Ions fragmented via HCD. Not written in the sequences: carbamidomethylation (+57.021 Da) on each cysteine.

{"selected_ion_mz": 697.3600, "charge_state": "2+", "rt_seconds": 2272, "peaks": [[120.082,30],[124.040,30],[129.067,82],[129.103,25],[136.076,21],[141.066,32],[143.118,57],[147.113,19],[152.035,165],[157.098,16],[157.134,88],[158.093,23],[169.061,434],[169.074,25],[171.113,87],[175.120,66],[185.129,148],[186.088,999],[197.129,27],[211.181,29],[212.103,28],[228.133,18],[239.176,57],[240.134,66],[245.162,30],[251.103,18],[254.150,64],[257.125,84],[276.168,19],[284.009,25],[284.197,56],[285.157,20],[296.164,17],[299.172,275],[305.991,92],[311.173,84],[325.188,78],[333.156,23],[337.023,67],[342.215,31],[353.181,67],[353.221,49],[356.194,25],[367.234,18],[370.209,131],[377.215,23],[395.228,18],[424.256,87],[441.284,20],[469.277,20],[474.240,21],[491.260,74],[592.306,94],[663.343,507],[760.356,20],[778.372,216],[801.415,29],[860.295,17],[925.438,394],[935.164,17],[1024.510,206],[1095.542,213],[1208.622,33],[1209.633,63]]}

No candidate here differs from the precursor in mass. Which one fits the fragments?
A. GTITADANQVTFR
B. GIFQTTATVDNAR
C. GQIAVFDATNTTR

Option C. Counting the matched b and y ions gives 1 for A, 2 for B and 15 for C.

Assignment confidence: near certain, 99%
Identified fragments:
ion	m/z
immonium F	120.082
int. AV-CO	143.118
int. IA-CO	157.134
a2	158.093
b2-NH3	169.061
int. AV	171.113
y1	175.120
int. IA	185.129
b2	186.088
y2	276.168
int. IAV	284.197
b3	299.172
a4	342.215
b4-NH3	353.181
b4	370.209
y3	377.215
a5	441.284
b5	469.277
y4	491.260
y5	592.306
y6	663.343
y7-H2O	760.356
y7	778.372
y8	925.438
y9	1024.510
y10	1095.542
y11	1208.622